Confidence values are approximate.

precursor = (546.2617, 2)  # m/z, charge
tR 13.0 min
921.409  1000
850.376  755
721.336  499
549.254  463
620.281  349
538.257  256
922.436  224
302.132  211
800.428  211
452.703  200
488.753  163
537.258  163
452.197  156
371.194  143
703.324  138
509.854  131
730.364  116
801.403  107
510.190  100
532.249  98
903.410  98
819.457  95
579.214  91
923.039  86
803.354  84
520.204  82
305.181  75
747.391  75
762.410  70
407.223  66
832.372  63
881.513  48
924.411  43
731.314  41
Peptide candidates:
1. GIAETADEASK, 0.99
PTMs: none; Theoretical neutral mass: 1090.5142 Da; Bond coverage: 6 of 10; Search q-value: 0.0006; Protein: Carbamoyl-phosphate synthase large subunit (SAMN05444388_10380, A0A1M7DXS4); Protein's organism: Flavobacterium johnsoniae; Neutral mass: 1090.509 Da; Cleavage: one end was not made by the enzyme; Order not shown by the fragments: G1-I2, D7-E8, A9-K11
Matched peaks: 302.132 is y6-NH3++, 305.181 is y3+, 371.194 is b4+, 452.703 is y9-NH3++, 537.258 is precursor-H2O++, 549.254 is y5+, 620.281 is y6+, 703.324 is y7-H2O+, 721.336 is y7+, 832.372 is y8-H2O+, 850.376 is y8+, 903.410 is y9-H2O+, 921.409 is y9+

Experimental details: The sample was sourced from Flavobacterium johnsoniae. The sample: medium: CYE medium. The digesting enzyme was trypsin. Measured on timsTOF Pro.